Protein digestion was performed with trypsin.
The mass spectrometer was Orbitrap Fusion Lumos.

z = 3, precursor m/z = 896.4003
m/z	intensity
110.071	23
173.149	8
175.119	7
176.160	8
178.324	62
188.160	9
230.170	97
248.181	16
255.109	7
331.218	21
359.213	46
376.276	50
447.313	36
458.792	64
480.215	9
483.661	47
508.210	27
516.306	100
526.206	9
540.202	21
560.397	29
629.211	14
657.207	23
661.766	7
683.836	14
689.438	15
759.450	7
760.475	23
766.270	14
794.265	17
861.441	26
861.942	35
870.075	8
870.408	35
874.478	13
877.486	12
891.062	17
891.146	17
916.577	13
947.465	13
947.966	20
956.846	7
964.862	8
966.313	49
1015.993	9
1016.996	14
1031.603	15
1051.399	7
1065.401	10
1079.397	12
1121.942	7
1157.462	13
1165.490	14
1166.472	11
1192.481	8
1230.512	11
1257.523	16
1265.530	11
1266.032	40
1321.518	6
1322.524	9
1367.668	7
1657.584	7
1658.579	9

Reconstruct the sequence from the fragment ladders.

The 3+ precursor at m/z 896.4003 corresponds to a neutral mass of 2686.179 Da.

y ions read from the C-terminal end; the starting point is water plus a proton (19.018):
y1 376.276: +357.258 = K(+229.16)
y2 447.313: +71.037 = A
y3 560.397: +113.084 = L/I
y4 689.438: +129.041 = E
y5 760.475: +71.037 = A
y6 916.577: +156.102 = R
y7 1031.603: +115.026 = D
Whole peptide (MH+) minus the last y ion: 1655.58 = a gap, not read here

In the b series, reading runs from the N-terminus and begins at a proton (1.007):
b1 359.213: +358.206 = E with the terminal +229.16
b2 508.210: +148.997 = C(+45.99)
b3 657.207: +148.997 = C(+45.99)
b4 794.265: +137.058 = H
b6 966.313: +172.048 = maybe D + G; order not shown
b7 1079.397: +113.084 = L/I
b8 1192.481: +113.084 = L/I
b9 1321.518: +129.037 = E

Across the two ladders, b 1321.518 to the complement of y 1031.603: 335.07 = maybe C(+45.99) + W; order not shown

Result: (+229.16)-EC(+45.99)C(+45.99)H<172.048>LLE<335.07>DRAELAK(+229.16), incomplete where a mass is shown. L = Leu or Ile.

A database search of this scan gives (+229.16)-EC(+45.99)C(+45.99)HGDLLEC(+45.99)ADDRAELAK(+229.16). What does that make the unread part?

- GD: calculated 172.048, observed 172.048
- C(+45.99)AD: calculated 335.061, observed 335.07
The peptide's calculated mass is 2686.176 Da.

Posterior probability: 99%
Explained peaks: 516.306 y7(2+) | 230.170 whole tag | 458.792 y6(2+) | 376.276 y1 | 966.313 b6 | 483.661 b6(2+) | 359.213 b1 | 447.313 y2 | 861.942 y13(2+)+i | 560.397 y3 | 508.210 b2 | 861.441 y13(2+) | 657.207 b3 | 110.071 imm H | 760.475 y5 | 331.218 a1 | 540.202 b7(2+) | 947.966 y15(2+)+i | 794.265 b4 | 689.438 y4 | 1031.603 y7 | 766.270 a4 | 683.836 y10(2+) | 629.211 a3 | 947.465 y15(2+) | 916.577 y6 | 1079.397 b7 | 480.215 a2 | 1015.993 y16(2+) | 1322.524 b9+i | 1192.481 b8 | 1051.399 a7 | 1321.518 b9